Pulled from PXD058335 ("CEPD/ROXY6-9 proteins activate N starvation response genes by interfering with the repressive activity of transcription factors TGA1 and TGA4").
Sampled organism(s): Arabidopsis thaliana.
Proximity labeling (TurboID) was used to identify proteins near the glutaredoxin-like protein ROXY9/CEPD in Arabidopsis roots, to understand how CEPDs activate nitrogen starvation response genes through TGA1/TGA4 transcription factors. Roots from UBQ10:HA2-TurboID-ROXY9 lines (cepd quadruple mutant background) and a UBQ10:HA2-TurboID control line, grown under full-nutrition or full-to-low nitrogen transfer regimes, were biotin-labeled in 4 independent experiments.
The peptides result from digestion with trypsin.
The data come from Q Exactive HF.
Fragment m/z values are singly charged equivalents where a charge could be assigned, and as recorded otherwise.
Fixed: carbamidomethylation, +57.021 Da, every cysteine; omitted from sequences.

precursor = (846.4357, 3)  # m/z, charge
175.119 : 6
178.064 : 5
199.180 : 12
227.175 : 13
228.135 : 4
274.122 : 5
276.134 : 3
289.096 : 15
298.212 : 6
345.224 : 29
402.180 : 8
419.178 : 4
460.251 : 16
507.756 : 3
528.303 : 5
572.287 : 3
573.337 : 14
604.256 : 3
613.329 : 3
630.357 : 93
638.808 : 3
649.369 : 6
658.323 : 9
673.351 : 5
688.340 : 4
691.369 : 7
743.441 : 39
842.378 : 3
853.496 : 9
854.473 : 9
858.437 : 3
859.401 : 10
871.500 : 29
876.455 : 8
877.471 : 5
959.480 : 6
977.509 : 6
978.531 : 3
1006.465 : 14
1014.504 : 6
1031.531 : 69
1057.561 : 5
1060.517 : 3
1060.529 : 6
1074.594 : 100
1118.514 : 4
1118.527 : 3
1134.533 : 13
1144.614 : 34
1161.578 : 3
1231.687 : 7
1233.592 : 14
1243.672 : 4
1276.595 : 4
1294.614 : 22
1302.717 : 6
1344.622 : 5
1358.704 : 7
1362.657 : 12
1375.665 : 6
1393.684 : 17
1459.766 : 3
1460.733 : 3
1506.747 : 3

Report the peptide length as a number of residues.
The peptide has 23 residues.

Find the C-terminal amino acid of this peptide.
Arginine, written R.

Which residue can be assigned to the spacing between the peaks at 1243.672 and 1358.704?
The gap amounts to 115.032; the matching residue is aspartate (D) at residue mass 115.027.

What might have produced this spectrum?
#1 LLAETYGQTTTDVLCQIGLDGLR - secure, 99%

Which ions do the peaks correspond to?
175.12 y(1), 199.18 a(2), 227.18 b(2), 274.12 internal-LC, 289.10 internal-CQ, 298.21 b(3), 345.22 y(3), 402.18 internal-LCQ, 419.18 internal-TTTD, 460.25 y(4), 507.76 y(9)-NH3^2, 528.30 b(5), 573.34 y(5), 613.33 y(6)-NH3, 630.36 y(6), 673.35 b(6)-H2O, 691.37 b(6), 743.44 y(7), 853.50 y(8)-H2O, 854.47 y(8)-NH3, 858.44 b(8)-H2O, 871.50 y(8), 876.46 b(8), 959.48 b(9)-H2O, 1014.50 y(9)-NH3, 1031.53 y(9), 1060.53 b(10)-H2O, 1144.61 y(10), 1161.58 b(11)-H2O, 1243.67 y(11), 1276.60 b(12)-H2O, 1294.61 b(12), 1358.70 y(12), 1375.67 b(13)-H2O, 1393.68 b(13), 1459.77 y(13)

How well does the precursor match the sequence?
The error is +0.4 ppm relative to the theoretical m/z of 846.4354.